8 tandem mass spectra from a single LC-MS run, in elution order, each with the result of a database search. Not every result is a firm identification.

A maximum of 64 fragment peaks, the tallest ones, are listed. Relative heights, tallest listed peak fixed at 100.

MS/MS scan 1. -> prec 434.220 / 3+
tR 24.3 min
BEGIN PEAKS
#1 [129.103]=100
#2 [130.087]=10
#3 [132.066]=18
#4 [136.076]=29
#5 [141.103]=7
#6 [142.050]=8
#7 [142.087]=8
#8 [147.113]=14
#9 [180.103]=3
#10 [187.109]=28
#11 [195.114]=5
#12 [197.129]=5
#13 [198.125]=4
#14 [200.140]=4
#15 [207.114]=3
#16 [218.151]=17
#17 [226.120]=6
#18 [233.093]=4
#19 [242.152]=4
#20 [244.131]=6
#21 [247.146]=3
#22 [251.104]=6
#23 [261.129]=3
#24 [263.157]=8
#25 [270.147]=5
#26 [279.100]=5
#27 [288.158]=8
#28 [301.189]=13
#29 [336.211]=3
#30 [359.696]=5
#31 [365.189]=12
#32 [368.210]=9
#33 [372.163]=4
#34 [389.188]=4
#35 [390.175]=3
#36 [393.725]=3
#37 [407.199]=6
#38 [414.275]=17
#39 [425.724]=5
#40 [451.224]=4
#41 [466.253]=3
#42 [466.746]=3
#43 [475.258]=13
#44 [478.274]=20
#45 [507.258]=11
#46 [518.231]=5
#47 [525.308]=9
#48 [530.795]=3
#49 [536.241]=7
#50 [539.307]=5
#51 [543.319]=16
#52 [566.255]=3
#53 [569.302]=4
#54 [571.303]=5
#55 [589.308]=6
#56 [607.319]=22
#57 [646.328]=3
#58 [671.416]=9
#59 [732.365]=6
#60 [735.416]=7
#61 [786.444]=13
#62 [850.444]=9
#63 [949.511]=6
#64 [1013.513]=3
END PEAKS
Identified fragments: 147.11 y(1) | 218.15 y(2) | 365.19 y(3) | 478.27 y(4) | 607.32 y(5) | 735.42 y(6) | 368.21 y(6)++ | 850.44 y(7) | 425.72 y(7)++ | 1013.51 y(8) | 507.26 y(8)++ | 288.16 b(2) | 451.22 b(3) | 566.26 b(4) | 129.10 y(1)-H2O | 130.09 y(1)-NH3 | 200.14 y(2)-H2O | 301.19 y(3)-CH4SO | 414.28 y(4)-CH4SO | 543.32 y(5)-CH4SO | 589.31 y(5)-H2O | 671.42 y(6)-CH4SO | 336.21 y(6)-CH4SO++ | 359.70 y(6)-NH3++ | 786.44 y(7)-CH4SO | 393.73 y(7)-CH4SO++ | 949.51 y(8)-CH4SO | 475.26 y(8)-CH4SO++ | 270.15 b(2)-H2O | 372.16 internal ELM[Oxidation]-H2O | 390.18 internal ELM[Oxidation] | 407.20 internal YDK | 536.24 internal YDKE | 136.08 Imm-Y
Assignment: TK[Carboxymethyl]YDKELM[Oxidation]AK
Confidence in the match: 0.55
Other contenders: something else - 0.45

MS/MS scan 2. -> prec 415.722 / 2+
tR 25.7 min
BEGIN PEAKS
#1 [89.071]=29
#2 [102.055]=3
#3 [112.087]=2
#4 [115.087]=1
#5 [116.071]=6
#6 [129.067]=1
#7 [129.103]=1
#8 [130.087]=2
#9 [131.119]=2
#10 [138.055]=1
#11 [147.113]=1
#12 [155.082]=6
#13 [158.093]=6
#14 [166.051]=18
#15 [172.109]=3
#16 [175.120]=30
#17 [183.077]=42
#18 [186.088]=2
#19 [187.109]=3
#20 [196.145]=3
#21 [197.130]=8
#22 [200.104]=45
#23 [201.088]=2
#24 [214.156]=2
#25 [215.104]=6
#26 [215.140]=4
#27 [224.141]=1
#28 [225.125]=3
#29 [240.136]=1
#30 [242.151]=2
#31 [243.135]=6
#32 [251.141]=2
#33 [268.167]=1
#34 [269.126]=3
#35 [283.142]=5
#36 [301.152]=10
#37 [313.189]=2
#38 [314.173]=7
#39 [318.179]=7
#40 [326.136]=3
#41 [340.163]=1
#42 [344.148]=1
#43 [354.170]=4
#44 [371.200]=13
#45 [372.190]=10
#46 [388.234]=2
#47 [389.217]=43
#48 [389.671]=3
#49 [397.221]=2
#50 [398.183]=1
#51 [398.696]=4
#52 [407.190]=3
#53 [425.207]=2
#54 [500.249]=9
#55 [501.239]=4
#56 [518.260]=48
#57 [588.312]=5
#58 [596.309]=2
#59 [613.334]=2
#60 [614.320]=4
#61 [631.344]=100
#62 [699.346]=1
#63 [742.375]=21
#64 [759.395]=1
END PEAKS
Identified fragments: 175.12 y(1) | 318.18 y(2) | 389.22 y(3) | 518.26 y(4) | 631.34 y(5) | 200.10 b(2) | 313.19 b(3) | 158.09 y(1)-NH3 | 301.15 y(2)-NH3 | 372.19 y(3)-NH3 | 500.25 y(4)-H2O | 613.33 y(5)-H2O | 614.32 y(5)-NH3 | 742.38 y(6)-NH3 | 183.08 b(2)-NH3 | 425.21 b(4)-NH3 | 172.11 a(2) | 187.11 internal AE[Methyl]-CO | 201.09 internal EA | 214.16 internal QL-CO | 215.10 internal AE[Methyl] | 215.14 internal LE-CO | 225.13 internal LE-H2O | 242.15 internal QL | 243.14 internal LE | 314.17 internal LEA | 326.14 internal EAE[Methyl]-H2O | 344.15 internal EAE[Methyl] | 102.06 Imm-E | 112.09 Imm-R-NH3
Assignment: AQLEAE[Methyl]R
Confidence in the match: 0.90
Other contenders: none close

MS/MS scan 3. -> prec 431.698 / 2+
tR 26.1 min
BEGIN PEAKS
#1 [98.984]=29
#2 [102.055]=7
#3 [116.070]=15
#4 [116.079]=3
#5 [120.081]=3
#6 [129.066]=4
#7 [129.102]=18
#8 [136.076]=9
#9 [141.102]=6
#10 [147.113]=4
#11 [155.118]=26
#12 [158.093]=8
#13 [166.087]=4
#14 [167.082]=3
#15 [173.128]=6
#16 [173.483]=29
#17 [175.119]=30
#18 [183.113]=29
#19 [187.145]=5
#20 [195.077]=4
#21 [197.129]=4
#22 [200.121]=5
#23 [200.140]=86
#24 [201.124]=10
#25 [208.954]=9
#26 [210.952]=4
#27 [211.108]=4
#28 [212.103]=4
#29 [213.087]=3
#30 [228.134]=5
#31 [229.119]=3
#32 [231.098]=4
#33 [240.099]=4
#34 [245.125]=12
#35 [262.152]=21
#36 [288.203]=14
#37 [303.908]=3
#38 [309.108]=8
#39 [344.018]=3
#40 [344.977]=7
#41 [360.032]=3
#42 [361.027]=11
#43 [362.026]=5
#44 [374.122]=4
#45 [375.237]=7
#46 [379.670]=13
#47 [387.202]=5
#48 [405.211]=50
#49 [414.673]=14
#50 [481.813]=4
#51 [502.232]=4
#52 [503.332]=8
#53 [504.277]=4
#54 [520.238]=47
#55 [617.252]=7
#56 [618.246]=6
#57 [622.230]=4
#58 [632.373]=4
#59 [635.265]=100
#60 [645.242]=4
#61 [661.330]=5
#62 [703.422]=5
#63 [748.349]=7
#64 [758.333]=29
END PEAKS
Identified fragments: 175.12 y(1) | 262.15 y(2) | 405.21 y(3) | 520.24 y(4) | 635.27 y(5) | 748.35 y(6) | 228.13 b(2) | 158.09 y(1)-NH3 | 245.13 y(2)-NH3 | 387.20 y(3)-H2O | 502.23 y(4)-H2O | 617.25 y(5)-H2O | 211.11 b(2)-NH3 | 200.14 a(2) | 201.12 internal LD-CO | 213.09 internal E[Methyl]S-H2O | 229.12 internal LD | 231.10 internal E[Methyl]S | 374.12 internal DDE[Methyl]
Assignment: NLDDE[Methyl]SR
Confidence in the match: 0.90
Other contenders: none close

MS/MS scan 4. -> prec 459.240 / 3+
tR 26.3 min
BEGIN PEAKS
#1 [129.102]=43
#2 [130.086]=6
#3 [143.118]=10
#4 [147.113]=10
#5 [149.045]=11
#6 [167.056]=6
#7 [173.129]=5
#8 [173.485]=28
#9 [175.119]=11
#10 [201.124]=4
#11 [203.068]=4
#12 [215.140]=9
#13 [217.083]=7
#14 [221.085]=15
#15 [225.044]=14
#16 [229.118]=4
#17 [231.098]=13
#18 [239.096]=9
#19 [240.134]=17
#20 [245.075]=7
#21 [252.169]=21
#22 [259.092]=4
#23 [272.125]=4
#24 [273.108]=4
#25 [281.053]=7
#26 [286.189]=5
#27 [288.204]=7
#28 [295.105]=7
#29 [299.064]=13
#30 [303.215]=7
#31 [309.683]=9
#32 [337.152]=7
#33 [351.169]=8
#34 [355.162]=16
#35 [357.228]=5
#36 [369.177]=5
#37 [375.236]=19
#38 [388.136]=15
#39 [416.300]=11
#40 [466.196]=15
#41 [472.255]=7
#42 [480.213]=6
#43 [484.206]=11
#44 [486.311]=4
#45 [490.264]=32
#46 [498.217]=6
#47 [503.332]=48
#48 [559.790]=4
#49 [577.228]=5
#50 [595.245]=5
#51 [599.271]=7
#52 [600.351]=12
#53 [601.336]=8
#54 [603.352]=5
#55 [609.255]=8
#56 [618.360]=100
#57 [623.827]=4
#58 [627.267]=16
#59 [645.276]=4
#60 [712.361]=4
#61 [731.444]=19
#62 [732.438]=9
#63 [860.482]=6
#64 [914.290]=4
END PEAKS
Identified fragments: -
Assignment: none found

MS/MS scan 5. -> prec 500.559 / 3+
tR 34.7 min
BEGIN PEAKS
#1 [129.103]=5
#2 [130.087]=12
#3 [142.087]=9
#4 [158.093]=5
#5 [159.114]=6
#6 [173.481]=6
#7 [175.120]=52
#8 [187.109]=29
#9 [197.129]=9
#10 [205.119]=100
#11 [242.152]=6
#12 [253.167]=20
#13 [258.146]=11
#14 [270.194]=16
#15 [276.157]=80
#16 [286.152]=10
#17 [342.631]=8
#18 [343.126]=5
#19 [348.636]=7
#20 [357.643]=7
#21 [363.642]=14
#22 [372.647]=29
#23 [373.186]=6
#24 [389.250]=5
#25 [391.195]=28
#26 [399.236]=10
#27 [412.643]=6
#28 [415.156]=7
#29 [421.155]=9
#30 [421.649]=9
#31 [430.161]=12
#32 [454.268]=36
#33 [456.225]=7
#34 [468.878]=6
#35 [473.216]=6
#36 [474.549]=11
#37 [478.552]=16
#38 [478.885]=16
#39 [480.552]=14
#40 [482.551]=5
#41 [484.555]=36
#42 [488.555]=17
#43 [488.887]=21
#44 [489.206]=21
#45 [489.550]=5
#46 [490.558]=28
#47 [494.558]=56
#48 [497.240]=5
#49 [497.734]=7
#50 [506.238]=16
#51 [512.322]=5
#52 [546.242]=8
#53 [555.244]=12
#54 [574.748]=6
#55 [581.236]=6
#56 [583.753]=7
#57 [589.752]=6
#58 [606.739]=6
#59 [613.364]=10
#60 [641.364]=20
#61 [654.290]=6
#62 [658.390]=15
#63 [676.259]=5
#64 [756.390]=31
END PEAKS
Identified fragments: -
Assignment: not identified

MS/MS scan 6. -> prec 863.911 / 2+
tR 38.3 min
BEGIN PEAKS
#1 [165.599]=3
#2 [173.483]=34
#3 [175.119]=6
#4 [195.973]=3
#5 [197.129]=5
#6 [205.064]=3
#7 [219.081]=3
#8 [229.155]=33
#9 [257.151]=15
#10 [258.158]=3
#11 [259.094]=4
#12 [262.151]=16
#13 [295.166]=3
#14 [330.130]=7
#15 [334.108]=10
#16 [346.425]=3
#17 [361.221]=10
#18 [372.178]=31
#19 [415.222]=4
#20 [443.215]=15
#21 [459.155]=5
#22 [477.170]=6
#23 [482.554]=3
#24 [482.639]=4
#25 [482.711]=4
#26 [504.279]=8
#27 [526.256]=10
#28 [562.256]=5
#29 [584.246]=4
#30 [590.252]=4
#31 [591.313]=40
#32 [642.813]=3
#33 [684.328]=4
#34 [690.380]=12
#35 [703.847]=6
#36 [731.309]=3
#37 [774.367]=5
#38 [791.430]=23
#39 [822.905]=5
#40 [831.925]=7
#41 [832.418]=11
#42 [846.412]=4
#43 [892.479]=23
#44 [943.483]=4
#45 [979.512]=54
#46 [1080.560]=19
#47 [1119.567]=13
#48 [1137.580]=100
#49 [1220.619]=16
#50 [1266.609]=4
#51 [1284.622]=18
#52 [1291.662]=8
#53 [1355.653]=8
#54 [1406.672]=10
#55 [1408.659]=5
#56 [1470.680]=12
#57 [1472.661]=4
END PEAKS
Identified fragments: 175.12 y(1) | 262.15 y(2) | 361.22 y(3) | 504.28 y(4) | 591.31 y(5) | 690.38 y(6) | 791.43 y(7) | 892.48 y(8) | 979.51 y(9) | 1080.56 y(10) | 1137.58 y(11) | 1284.62 y(12) | 642.81 y(12)++ | 1355.65 y(13) | 1470.68 y(14) | 257.15 b(2) | 372.18 b(3) | 443.22 b(4) | 590.25 b(5) | 1119.57 y(11)-H2O | 1220.62 y(12)-CH4SO | 1266.61 y(12)-H2O | 1291.66 y(13)-CH4SO | 526.26 b(5)-CH4SO | 684.33 b(7)-CH4SO | 229.16 a(2) | 415.22 a(4) | 562.26 a(5) | 205.06 internal M[Oxidation]G | 219.08 internal AM[Oxidation] | 259.09 internal E[Methyl]D | 330.13 internal E[Methyl]DA | 334.11 internal DAM[Oxidation] | 477.17 internal E[Methyl]DAM[Oxidation]
Assignment: LE[Methyl]DAM[Oxidation]GTSTTVSE[Methyl]VSR
Confidence in the match: 0.90
Other contenders: none close

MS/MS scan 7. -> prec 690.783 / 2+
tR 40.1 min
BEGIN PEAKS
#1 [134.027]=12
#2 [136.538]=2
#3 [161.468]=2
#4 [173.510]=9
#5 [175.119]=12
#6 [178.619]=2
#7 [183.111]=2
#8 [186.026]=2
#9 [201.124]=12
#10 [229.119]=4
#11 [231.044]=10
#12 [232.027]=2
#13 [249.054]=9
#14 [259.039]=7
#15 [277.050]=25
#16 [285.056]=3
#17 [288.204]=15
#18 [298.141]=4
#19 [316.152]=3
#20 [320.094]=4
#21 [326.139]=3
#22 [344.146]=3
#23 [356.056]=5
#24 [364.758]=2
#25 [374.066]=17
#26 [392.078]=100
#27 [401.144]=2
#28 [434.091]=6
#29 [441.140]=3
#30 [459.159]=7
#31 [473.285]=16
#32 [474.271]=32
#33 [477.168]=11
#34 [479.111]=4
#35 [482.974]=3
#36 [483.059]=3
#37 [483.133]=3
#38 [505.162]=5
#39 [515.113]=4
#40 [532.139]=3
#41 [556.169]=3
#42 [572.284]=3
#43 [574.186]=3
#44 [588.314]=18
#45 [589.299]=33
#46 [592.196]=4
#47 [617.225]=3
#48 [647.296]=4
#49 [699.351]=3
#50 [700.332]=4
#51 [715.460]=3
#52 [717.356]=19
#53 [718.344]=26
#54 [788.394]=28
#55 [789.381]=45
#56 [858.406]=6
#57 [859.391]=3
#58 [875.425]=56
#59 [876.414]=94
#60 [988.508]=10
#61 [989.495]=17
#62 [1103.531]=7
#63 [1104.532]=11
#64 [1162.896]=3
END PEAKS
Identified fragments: 175.12 y(1) | 288.20 y(2) | 474.27 y(4) | 589.30 y(5) | 718.34 y(6) | 789.38 y(7) | 876.41 y(8) | 989.50 y(9) | 1104.53 y(10) | 277.05 b(2) | 392.08 b(3) | 505.16 b(4) | 592.20 b(5) | 700.33 y(6)-H2O | 858.41 y(8)-H2O | 859.39 y(8)-NH3 | 259.04 b(2)-H2O | 374.07 b(3)-H2O | 574.19 b(5)-H2O | 134.03 a(1) | 249.05 a(2) | 477.17 a(4) | 201.12 internal LS | 229.12 internal DL | 298.14 internal DLS-H2O | 316.15 internal DLS | 344.15 internal DDL
Assignment: C[Carboxymethyl]DDLSAEN[Deamidated]GQ[Deamidated]LR
Confidence in the match: 0.90
Other contenders: none close

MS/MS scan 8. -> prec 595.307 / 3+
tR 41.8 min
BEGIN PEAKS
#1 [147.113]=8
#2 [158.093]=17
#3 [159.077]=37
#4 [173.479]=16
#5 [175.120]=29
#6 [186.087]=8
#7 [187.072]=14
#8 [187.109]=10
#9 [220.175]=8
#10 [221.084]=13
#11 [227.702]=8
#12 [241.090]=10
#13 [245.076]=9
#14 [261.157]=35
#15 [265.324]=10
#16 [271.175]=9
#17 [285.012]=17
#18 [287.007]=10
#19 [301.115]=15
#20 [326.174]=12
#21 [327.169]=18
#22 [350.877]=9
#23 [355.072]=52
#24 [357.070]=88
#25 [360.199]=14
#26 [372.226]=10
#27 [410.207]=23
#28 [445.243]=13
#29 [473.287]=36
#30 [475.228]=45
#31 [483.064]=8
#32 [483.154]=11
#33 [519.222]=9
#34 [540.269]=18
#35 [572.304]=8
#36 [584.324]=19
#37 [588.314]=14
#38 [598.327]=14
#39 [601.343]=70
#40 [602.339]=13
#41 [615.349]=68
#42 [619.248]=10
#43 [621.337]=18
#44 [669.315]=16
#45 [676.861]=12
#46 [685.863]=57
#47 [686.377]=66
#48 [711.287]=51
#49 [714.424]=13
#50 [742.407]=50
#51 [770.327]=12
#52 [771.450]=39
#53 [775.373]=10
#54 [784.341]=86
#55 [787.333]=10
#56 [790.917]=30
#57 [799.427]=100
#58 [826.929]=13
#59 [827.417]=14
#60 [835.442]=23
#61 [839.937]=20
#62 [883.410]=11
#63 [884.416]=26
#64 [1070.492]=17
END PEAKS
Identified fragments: 175.12 y(1) | 473.29 y(4) | 601.34 y(5) | 714.42 y(6) | 771.45 y(7) | 621.34 y(11)++ | 685.86 y(12)++ | 742.41 y(13)++ | 799.43 y(14)++ | 187.07 b(2) | 301.12 b(3) | 1070.49 b(10) | 158.09 y(1)-NH3 | 271.18 y(2)-NH3 | 676.86 y(12)-H2O++ | 790.92 y(14)-NH3++ | 159.08 a(2)
Assignment: N[Deamidated]ANLERENAGLQNALR
Confidence in the match: 0.90
Other contenders: none close

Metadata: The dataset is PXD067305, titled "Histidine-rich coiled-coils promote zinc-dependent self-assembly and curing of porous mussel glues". Species: Mytilus edulis. Digestion protease: trypsin. Run on Orbitrap Fusion.